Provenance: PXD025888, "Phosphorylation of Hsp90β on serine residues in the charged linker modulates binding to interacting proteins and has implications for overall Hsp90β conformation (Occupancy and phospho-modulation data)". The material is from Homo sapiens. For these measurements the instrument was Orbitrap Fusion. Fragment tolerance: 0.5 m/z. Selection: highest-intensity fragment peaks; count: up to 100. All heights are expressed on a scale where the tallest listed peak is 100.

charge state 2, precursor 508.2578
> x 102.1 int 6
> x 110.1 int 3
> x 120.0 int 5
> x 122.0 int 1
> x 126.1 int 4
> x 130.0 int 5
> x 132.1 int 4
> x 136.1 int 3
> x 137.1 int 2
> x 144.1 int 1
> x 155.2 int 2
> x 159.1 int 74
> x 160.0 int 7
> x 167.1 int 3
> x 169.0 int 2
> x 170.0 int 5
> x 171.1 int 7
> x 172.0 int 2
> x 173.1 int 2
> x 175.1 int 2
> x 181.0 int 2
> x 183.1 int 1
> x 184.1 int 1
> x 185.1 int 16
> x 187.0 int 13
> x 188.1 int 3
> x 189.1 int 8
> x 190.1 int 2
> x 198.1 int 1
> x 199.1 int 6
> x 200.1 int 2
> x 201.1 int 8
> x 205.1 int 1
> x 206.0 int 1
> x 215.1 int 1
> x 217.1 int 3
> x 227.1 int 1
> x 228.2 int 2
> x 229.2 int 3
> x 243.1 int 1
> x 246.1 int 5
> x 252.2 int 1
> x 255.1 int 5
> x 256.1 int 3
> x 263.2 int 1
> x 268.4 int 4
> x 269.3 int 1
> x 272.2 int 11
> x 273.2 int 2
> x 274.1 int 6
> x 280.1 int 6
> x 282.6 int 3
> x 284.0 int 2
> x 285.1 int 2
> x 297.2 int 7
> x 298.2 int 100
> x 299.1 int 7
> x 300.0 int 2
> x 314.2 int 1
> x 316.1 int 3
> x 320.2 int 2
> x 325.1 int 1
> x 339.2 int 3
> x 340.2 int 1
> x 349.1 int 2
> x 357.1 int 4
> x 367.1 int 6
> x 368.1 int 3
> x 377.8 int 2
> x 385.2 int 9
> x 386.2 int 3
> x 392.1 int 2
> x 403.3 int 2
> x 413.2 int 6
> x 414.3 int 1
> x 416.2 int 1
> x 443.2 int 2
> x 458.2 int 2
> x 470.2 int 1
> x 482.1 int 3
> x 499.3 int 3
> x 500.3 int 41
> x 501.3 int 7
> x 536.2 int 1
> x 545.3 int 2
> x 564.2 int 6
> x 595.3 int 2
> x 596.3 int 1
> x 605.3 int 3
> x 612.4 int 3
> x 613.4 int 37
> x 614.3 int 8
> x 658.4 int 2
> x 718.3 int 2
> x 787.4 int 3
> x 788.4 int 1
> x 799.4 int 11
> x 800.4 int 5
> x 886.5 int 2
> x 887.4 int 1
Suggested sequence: ESWISDIR(+10.01)
Assignment confidence: 99%
Also possible: none
Mods: a heavy SILAC label on R8
Chemical formula: C38[13C]6H68N8[15N]4O15
Monoisotopic mass: 1014.5010 Da
Error: +0.1 ppm
Bond coverage: 7 of 7
Protein's organism: Homo sapiens
Measured neutral mass: 1014.501 Da
Stretches of unproven order: none
Marked peaks: 102.1 a1, 159.1 Imm-W, 167.1 y1-H2O, 185.1 y1, 189.1 a2, 199.1 b2-H2O, 217.1 b2, 298.2 y2, 385.2 b3-H2O, 413.2 y3, 414.3 y3 13C, 500.3 y4, 501.3 y4 13C, 613.4 y5, 614.3 y5 13C, 799.4 y6, 800.4 y6 13C, 886.5 y7, 887.4 y7 13C